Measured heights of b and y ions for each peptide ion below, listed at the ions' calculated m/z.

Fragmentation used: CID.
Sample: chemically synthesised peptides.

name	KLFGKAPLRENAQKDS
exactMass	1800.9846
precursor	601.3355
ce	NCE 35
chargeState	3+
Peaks
* 175.09[1] "y3++"
* 195.13[1] "b3++"
* 221.08[3] "y2+"
* 239.12[1] "y4++"
* 242.19[4] "b2+"
* 287.69[1] "b5++"
* 323.21[1] "b6++"
* 349.17[6] "y3+"
* 389.25[2] "b3+"
* 396.18[1] "y7++"
* 428.28[2] "b8++"
* 446.28[3] "b4+"
* 474.23[1] "y8++"
* 477.23[1] "y4+"
* 506.33[4] "b9++"
* 530.77[2] "y9++"
* 548.27[5] "y5+"
* 570.85[5] "b10++"
* 574.37[12] "b5+"
* 579.30[12] "y10++"
* 614.82[12] "y11++"
* 627.87[6] "b11++"
* 645.41[5] "b6+"
* 662.31[6] "y6+"
* 663.39[14] "b12++"
* 678.87[6] "y12++"
* 707.38[33] "y13++"
* 727.42[64] "b13++"
* 742.46[2] "b7+"
* 780.91[100] "y14++"
* 791.35[35] "y7+"
* 791.46[35] "b14++"
* 837.45[83] "y15++"
* 848.98[4] "b15++"
* 855.55[1] "b8+"
* 947.45[1] "y8+"
* 1011.65[1] "b9+"
* 1060.54[1] "y9+"
* 1140.69[1] "b10+"
* 1157.59[4] "y10+"
* 1228.63[1] "y11+"
* 1254.73[1] "b11+"
* 1325.77[1] "b12+"
* 1413.74[1] "y13+"
* 1453.83[1] "b13+"

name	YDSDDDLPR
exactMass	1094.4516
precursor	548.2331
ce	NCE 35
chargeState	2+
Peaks
* 175.12[2] "y1+"
* 272.17[26] "y2+"
* 279.10[35] "b2+"
* 308.16[1] "y5++"
* 366.13[5] "b3+"
* 385.26[13] "y3+"
* 409.19[3] "y7++"
* 466.70[1] "y8++"
* 481.16[7] "b4+"
* 500.28[12] "y4+"
* 596.18[6] "b5+"
* 615.31[15] "y5+"
* 711.21[8] "b6+"
* 730.34[15] "y6+"
* 817.37[100] "y7+"
* 824.29[12] "b7+"
* 921.35[1] "b8+"
* 932.40[11] "y8+"

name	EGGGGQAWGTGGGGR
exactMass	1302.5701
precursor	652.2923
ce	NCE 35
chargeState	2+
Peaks
* 232.14[1] "y2+"
* 244.09[1] "b3+"
* 289.16[3] "y3+"
* 301.11[1] "b4+"
* 346.18[6] "y4+"
* 358.14[1] "b5+"
* 403.20[25] "y5+"
* 473.73[1] "y10++"
* 486.19[5] "b6+"
* 502.24[1] "y11++"
* 504.25[13] "y6+"
* 530.75[1] "y12++"
* 557.23[8] "b7+"
* 559.26[6] "y13++"
* 561.27[100] "y7+"
* 587.77[1] "y14++"
* 743.31[14] "b8+"
* 747.35[63] "y8+"
* 800.33[4] "b9+"
* 818.39[35] "y9+"
* 901.38[5] "b10+"
* 946.45[5] "y10+"
* 958.40[1] "b11+"
* 1003.47[3] "y11+"
* 1015.42[1] "b12+"
* 1060.49[1] "y12+"
* 1072.44[1] "b13+"
* 1117.51[1] "y13+"
* 1129.47[1] "b14+"

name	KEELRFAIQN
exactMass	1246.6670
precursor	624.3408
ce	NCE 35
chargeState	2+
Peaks
* 258.14[4] "b2+"
* 261.12[9] "y2+"
* 328.69[1] "b5++"
* 374.20[4] "y3+"
* 387.19[5] "b3+"
* 402.22[1] "b6++"
* 431.25[1] "y7++"
* 437.74[4] "b7++"
* 445.24[1] "y4+"
* 494.28[18] "b8++"
* 495.77[1] "y8++"
* 500.27[3] "b4+"
* 558.31[100] "b9++"
* 560.29[5] "y9++"
* 592.31[6] "y5+"
* 656.37[11] "b5+"
* 748.41[8] "y6+"
* 803.44[6] "b6+"
* 861.49[16] "y7+"
* 874.48[21] "b7+"
* 987.56[52] "b8+"
* 990.54[29] "y8+"
* 1115.62[4] "b9+"
* 1119.58[35] "y9+"

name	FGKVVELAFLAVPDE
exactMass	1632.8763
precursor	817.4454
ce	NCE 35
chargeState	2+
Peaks
* 263.09[2] "y2+"
* 333.19[1] "b3+"
* 360.14[53] "y3+"
* 387.23[1] "b7++"
* 432.26[1] "b4+"
* 459.21[12] "y4+"
* 496.28[1] "b9++"
* 530.25[2] "y5+"
* 531.33[4] "b5+"
* 552.83[1] "b10++"
* 588.34[3] "b11++"
* 637.88[2] "b12++"
* 643.33[5] "y6+"
* 660.37[3] "b6+"
* 686.41[1] "b13++"
* 715.40[1] "y13++"
* 743.91[1] "y14++"
* 743.92[1] "b14++"
* 773.46[10] "b7+"
* 790.40[9] "y7+"
* 844.49[13] "b8+"
* 861.44[3] "y8+"
* 974.52[2] "y9+"
* 991.56[11] "b9+"
* 1103.56[2] "y10+"
* 1104.65[13] "b10+"
* 1175.68[20] "b11+"
* 1202.63[1] "y11+"
* 1274.75[100] "b12+"
* 1301.70[1] "y12+"

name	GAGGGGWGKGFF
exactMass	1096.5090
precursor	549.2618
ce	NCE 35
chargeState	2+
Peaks
* 166.09[21] "y1+"
* 186.09[6] "b3+"
* 243.11[5] "b4+"
* 300.13[7] "b5+"
* 313.15[17] "y2+"
* 357.15[6] "b6+"
* 364.68[1] "b9++"
* 370.18[9] "y3+"
* 371.19[3] "y6++"
* 393.19[2] "b10++"
* 399.70[1] "y7++"
* 428.21[5] "y8++"
* 456.72[7] "y9++"
* 466.72[49] "b11++"
* 485.23[76] "y10++"
* 498.27[11] "y4+"
* 520.75[11] "y11++"
* 543.23[4] "b7+"
* 555.29[39] "y5+"
* 600.25[11] "b8+"
* 728.35[31] "b9+"
* 741.37[30] "y6+"
* 785.37[30] "b10+"
* 798.39[26] "y7+"
* 855.41[21] "y8+"
* 912.44[11] "y9+"
* 932.44[100] "b11+"
* 969.46[15] "y10+"
* 1040.49[1] "y11+"